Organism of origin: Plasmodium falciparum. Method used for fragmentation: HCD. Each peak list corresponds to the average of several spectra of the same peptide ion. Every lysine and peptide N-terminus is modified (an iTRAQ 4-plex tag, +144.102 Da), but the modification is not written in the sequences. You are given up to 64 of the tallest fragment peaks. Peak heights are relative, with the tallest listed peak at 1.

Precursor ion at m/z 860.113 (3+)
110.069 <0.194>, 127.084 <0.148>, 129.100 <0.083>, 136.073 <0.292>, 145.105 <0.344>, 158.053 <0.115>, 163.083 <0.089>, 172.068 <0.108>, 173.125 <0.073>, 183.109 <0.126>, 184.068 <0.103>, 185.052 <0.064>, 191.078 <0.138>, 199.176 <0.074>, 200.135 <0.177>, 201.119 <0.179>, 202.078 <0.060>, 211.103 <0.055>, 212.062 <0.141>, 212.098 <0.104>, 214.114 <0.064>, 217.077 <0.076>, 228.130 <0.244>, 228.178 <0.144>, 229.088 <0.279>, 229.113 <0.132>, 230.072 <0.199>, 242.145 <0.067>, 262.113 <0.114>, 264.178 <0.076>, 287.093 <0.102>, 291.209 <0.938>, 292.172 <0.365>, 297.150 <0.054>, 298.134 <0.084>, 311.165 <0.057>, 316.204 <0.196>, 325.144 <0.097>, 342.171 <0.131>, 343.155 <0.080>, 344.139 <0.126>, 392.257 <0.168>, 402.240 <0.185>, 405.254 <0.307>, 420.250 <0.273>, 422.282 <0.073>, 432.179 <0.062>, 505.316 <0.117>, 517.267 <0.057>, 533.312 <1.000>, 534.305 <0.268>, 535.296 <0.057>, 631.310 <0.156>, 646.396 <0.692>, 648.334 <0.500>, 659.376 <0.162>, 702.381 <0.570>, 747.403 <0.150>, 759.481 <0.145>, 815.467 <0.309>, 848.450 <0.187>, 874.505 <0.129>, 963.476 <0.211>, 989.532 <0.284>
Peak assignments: 145.105 whole tag | 172.068 int(NG) | 173.125 int(TV-CO) | 183.109 int(TV-H2O) | 200.135 int(LN-CO) | 201.119 int(TV) | 202.078 int(DN-CO) | 214.114 int(VN) | 217.077 int(DT) | 228.130 int(LN) | 229.088 int(NN) | 229.113 int(LD) | 230.072 int(DN) | 242.145 int(IQ) | 264.178 a1 | 287.093 int(NGD) | 291.209 y1 | 292.172 b1 | 343.155 int(DLN) | 344.139 int(LDD) | 402.240 y2-H2O | 405.254 b2 | 420.250 y2 | 505.316 a3 | 517.267 y3-NH3 | 533.312 b3 | 631.310 y4-NH3 | 646.396 b4 | 648.334 y4 | 747.403 y5 | 759.481 b5 | 848.450 y6 | 874.505 b6 | 963.476 y7 | 989.532 b7
Likeliest peptide: FIQLLDDLNGDNLDTVNNEK
Confidence: firm
Chemical formula: C106[13C]6H180N28[15N]2O39 | Calculated monoisotopic mass: 2577.3166 Da | Cleavages seen: 13 of 19 | Residues the ladder does not order: L8-L13